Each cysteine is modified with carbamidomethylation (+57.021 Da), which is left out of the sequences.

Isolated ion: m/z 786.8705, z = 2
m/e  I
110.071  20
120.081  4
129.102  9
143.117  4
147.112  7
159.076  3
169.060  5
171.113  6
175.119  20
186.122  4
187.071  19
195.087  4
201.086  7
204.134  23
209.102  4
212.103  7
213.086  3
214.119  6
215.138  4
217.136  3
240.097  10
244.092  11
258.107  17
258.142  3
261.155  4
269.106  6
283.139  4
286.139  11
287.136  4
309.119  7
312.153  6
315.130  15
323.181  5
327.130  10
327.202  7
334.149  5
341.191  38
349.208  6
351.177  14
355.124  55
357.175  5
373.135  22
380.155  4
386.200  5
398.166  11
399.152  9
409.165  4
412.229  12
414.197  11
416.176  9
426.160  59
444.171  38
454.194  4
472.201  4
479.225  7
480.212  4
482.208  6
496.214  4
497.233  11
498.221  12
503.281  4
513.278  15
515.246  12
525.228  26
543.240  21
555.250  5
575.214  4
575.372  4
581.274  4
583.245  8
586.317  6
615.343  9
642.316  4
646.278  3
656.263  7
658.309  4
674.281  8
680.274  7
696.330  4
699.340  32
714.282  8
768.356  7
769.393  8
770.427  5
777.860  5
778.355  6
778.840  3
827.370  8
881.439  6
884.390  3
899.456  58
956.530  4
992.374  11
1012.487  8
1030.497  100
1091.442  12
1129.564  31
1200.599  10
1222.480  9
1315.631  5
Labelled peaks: 147.112 = y1; 204.134 = y2; 341.191 = y3; 412.229 = y4; 513.278 = y5; 642.316 = y6; 699.340 = y7; 899.456 = y9; 1030.497 = y10; 1129.564 = y11; 1200.599 = y12; 1315.631 = y13; 187.071 = b2; 258.107 = b3; 373.135 = b4; 444.171 = b5; 543.240 = b6; 674.281 = b7; 129.102 = y1-18; 186.122 = y2-18; 323.181 = y3-18; 768.356 = y8-18; 881.439 = y9-18; 1012.487 = y10-18; 169.060 = b2-18; 240.097 = b3-18; 355.124 = b4-18; 426.160 = b5-18; 525.228 = b6-18; 656.263 = b7-18; 159.076 = a2; 416.176 = a5; 515.246 = a6; 777.860 = p-18(2+); 778.355 = p-17(2+); 143.117 = internal AV-28; 171.113 = internal AV; 195.087 = internal HG; 209.102 = internal AH; 244.092 = internal GAD; 258.142 = internal LSG; 286.139 = internal DAV; 315.130 = internal GADA; 357.175 = internal ADAV; 110.071 = imm(H)
Proposed peptide: EGADAVMLSGETAHGK (99%)
Modifications: none
Theoretical neutral mass: 1571.7250 Da
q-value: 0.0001
Observed mass: 1571.726 Da
Stretches of unproven order: E1-G2, L8-S9

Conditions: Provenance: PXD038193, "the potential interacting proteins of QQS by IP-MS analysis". Taxon: Arabidopsis thaliana. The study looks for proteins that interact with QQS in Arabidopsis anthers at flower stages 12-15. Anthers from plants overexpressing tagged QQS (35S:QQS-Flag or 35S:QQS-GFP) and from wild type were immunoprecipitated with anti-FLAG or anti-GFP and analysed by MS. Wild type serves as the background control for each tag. Conditions of this sample: material: anthers; time: flower stage 12-15; genotype: QQS overexpression (35S:QQS-Flag); extract: anti-FLAG immunoprecipitation. The digesting enzyme was trypsin. These are HCD spectra acquired on LTQ.